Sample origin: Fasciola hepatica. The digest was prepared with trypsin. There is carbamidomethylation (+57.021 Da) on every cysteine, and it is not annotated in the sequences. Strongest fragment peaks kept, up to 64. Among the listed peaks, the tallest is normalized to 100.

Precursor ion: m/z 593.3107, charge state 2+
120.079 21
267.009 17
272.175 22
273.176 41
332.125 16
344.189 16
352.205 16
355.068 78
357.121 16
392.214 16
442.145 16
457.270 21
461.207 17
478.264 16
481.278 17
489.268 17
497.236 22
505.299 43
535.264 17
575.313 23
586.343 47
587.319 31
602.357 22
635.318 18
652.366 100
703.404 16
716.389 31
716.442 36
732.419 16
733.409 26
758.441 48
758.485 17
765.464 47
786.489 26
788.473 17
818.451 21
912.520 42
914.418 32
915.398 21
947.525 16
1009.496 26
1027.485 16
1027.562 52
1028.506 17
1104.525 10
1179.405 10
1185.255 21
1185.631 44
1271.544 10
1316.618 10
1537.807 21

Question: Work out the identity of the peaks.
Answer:
392.214,y4+
505.299,y5+
652.366,y6+
765.464,y7+
912.520,y8+
1027.562,y9+
120.079,Imm-F

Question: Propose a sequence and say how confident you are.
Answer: ASDFLFISGTK, probability 0.99